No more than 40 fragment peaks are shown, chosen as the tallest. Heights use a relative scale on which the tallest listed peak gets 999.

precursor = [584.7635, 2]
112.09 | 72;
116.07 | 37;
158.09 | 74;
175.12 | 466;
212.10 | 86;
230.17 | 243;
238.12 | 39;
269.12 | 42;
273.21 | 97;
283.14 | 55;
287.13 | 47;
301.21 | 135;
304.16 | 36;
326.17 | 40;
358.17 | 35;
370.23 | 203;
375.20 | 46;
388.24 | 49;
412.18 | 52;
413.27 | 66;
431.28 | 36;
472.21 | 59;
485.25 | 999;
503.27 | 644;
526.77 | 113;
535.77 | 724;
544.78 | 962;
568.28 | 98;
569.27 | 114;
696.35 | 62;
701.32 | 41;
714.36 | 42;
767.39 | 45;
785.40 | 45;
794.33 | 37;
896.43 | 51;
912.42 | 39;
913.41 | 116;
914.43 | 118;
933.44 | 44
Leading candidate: [+229.1629]-AS[+79.9663]DPNAER (0.99)
Molecular formula: C41[13C]4H75N13[15N]O20P | Theoretical neutral mass: 1167.5124 Da | Share of listed intensity explained: 61% | Bond coverage: 5 of 7 | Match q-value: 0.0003 | Species: Chlamydomonas reinhardtii | Precursor neutral mass: 1167.512 Da | Order not shown by the fragments: D3-N5
Ions assigned:
175.12	y1
304.16	y2
375.20	y3
701.32	y6
301.21	b1
794.33	b5
158.09	y1-NH3
287.13	y2-NH3
358.17	y3-NH3
472.21	y4-NH3
568.28	y5-H2O
569.27	y5-NH3
370.23	b2-H3PO4
485.25	b3-H3PO4
696.35	b5-H3PO4
767.39	b6-H3PO4
896.43	b7-H3PO4
273.21	a1
535.77	precursor-H3PO4++
212.10	int(PN)
283.14	int(PNA)
412.18	int(PNAE)
112.09	immonium R-NH3
230.17	tag ion

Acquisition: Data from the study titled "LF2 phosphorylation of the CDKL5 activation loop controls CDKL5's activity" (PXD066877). Organism: Chlamydomonas reinhardtii. Recorded for this sample: method: TMT 6-plex, Q Exactive Plus. Digestion was done with trypsin. Ions fragmented via HCD.